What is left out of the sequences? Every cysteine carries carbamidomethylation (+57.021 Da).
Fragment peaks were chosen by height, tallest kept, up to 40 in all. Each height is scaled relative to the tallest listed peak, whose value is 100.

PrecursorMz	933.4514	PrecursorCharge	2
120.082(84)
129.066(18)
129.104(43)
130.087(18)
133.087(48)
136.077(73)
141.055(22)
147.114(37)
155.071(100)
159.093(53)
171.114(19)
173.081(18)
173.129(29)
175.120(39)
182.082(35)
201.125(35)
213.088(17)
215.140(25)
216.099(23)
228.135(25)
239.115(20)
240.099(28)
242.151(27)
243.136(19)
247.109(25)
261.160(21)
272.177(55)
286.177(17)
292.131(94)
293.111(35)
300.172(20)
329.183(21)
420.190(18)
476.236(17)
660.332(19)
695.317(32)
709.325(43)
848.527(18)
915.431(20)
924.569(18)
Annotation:
y(1) +Y	182.082
b(2) +WI	300.172
y(2)-H2O	292.131
y(2)-NH3	293.111
y(3)-H2O	420.190
a(2)	272.177
int. ISQ	329.183
Y immonium	136.077
W immonium	159.093
Rank 1: WISQIEELSDNIQQY
Chance of being right: 60%

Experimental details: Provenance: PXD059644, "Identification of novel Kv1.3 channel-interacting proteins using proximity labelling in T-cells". In terms of species, the sample is from Homo sapiens. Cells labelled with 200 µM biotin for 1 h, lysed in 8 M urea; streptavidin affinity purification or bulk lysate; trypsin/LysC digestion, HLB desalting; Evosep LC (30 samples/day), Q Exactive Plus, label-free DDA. Sample conditions: strain: Jurkat clone E6-1; material: cells; medium: RPMI-1640 with 10% FBS. The digestion used trypsin. Charge deconvolution was applied to those fragments whose charge was readable.